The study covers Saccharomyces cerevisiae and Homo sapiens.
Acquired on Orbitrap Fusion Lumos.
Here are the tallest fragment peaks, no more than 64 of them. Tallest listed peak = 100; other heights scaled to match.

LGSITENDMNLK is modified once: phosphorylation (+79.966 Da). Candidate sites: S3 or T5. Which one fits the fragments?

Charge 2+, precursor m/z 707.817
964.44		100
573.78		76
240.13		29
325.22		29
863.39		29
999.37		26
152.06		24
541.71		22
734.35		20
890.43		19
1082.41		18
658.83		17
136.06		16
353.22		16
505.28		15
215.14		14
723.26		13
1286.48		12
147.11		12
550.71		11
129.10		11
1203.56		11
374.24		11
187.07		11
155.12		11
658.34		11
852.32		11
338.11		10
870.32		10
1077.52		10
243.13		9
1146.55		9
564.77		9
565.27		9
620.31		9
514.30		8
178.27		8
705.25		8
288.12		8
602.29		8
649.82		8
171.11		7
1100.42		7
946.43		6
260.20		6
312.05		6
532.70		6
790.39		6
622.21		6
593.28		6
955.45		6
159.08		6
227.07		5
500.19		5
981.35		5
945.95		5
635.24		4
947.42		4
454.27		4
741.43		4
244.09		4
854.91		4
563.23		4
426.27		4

Site assignment: S3 (LGS(+79.97)ITENDMNLK). Putting the modification on S3 matches b3 at 338.11, y8 at 964.44 and y9 at 1077.52; putting it on T5 does not.

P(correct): 0.99
Fragment annotation:
* 964.44 = y8
* 573.78 = y10-H3PO4^2+
* 240.13 = b3-H3PO4
* 863.39 = y7
* 734.35 = y6
* 658.83 = p-H3PO4^2+
* 353.22 = b4-H3PO4
* 505.28 = y4
* 215.14 = internal IT
* 147.11 = y1
* 129.10 = y1-H2O
* 1203.56 = y11-H3PO4
* 374.24 = y3
* 338.11 = b3
* 1077.52 = y9
* 1146.55 = y10-H3PO4
* 620.31 = y5
* 171.11 = b2
* 946.43 = y8-H2O
* 260.20 = y2
* 947.42 = y8-NH3
* 454.27 = b5-H3PO4
* 244.09 = internal EN